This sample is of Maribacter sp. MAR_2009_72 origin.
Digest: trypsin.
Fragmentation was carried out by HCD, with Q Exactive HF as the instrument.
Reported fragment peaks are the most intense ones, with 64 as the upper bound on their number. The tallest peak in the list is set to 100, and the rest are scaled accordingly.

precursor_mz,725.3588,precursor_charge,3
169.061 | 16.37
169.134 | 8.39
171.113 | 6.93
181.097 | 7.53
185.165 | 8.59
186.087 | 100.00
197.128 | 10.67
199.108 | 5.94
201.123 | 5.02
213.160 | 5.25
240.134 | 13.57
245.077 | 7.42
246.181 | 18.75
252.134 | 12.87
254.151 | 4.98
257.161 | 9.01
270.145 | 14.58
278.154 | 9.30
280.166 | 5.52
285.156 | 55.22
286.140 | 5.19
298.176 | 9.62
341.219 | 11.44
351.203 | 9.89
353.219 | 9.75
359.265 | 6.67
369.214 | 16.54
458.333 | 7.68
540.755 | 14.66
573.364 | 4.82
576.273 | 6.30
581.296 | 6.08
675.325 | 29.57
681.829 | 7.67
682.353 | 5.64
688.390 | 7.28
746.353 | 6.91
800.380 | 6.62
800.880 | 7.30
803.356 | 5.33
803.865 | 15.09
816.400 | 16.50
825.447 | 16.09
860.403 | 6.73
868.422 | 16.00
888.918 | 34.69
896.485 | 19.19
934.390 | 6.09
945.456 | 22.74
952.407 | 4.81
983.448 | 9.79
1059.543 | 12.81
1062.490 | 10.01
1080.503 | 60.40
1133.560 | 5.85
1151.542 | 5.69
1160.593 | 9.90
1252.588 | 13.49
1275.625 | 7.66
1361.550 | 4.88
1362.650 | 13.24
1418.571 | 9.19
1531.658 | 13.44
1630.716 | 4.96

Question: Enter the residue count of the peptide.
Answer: It contains 20 residues.

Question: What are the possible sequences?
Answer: ANVLGLDESDTYAHDDVIVK, secure, 99%

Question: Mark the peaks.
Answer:
246.181  y2 +VK
359.265  y3 +I
458.333  y4 +V
573.364  y5 +D
688.390  y6 +D
825.447  y7 +H
896.485  y8 +A
1059.543  y9 +Y
1160.593  y10 +T
1275.625  y11 +D
1362.650  y12 +S
681.829  y12++
746.353  y13++ +E
803.865  y14++ +D
860.403  y15++ +L
888.918  y16++ +G
945.456  y17++ +L
186.087  b2 +AN
285.156  b3 +V
169.061  b2-NH3
257.161  a3
171.113  internal LG
185.165  internal VL-CO
213.160  internal VL
245.077  internal DE
286.140  internal GLD

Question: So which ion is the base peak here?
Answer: m/z 186.087, ion b2, the first 2 residues (AN), charge 1+.

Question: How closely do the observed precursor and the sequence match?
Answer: Theory gives m/z 725.3586; the error is then +0.3 ppm.

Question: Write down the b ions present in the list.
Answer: b2 and b3.